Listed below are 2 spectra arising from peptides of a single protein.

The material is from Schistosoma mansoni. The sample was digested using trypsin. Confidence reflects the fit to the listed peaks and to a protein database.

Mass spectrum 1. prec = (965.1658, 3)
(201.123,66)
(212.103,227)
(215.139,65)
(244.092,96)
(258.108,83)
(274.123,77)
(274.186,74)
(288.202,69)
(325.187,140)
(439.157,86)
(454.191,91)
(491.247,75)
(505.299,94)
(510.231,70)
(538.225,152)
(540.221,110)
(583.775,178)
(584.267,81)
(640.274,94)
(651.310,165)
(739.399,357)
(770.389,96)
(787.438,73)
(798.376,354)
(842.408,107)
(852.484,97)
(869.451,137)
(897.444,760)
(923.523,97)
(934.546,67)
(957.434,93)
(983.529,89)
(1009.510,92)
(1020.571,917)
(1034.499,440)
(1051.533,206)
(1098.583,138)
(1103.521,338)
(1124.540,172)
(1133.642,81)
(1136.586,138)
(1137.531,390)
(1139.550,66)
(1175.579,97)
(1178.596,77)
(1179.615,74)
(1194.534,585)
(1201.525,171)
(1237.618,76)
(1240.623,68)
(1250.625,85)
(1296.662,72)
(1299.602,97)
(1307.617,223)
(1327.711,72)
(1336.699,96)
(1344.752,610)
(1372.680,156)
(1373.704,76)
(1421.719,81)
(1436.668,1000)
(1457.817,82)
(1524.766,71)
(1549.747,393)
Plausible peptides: {"HGDEVLFVHC(cam)IELPNLPAISFTSGLK": 0.99}
Fragment annotation:
ion	m/z
internal IS	201.123
internal PN	212.103
internal C(cam)I	274.123
internal LPN	325.187
b4	439.157
y5	505.299
a5	510.231
b5	538.225
internal HC(cam)IE	540.221
b6	651.310
y7	739.399
b7	798.376
y8	852.484
a8	869.451
b8	897.444
y9	923.523
y10	1020.571
b9	1034.499
b10	1194.534
b11	1307.617
y13-NH3	1327.711
y13	1344.752
b12	1436.668
b13	1549.747

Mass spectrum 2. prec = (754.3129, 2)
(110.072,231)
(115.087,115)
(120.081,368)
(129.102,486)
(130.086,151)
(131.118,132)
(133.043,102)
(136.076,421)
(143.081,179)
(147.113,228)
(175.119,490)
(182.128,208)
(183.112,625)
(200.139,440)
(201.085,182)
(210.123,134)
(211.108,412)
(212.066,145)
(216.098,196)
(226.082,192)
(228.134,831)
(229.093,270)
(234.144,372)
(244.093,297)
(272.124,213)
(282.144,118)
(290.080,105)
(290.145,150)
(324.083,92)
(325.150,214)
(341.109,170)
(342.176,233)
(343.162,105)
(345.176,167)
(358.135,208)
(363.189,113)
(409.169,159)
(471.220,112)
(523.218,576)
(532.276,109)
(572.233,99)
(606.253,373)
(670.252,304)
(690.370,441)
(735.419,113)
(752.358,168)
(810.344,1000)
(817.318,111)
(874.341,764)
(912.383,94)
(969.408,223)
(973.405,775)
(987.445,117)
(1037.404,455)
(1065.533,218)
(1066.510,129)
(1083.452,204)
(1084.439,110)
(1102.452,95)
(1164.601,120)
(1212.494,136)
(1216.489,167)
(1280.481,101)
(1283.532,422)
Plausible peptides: {"LNNEYGFM(ox)C(cam)ESK": 0.99}
Fragment annotation:
ion	m/z
imm. F	120.081
y1-H2O	129.102
y1-NH3	130.086
imm. C(cam)	133.043
imm. Y	136.076
y1	147.113
a2	200.139
b2-H2O	210.123
b2-NH3	211.108
b2	228.134
y2	234.144
b3-NH3	325.150
b3	342.176
y3-H2O	345.176
internal NNE	358.135
y3	363.189
y6^2	409.169
b4	471.220
y4	523.218
y5-CH4SO	606.253
y5	670.252
y7-CH4SO	810.344
y6	817.318
y7	874.341
y8-CH4SO	973.405
y8	1037.404
y9-CH4SO	1102.452
y10-CH4SO	1216.489
y10	1280.481

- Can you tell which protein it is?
  Usp domain-containing protein (A0A5K4FGW4).

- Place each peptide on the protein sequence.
  HGDEVLFVHCIELPNLPAISFTSGLK (34-59), LNNEYGFMCESK (79-90).

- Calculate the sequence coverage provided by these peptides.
  24%, that is 38 of 156 residues.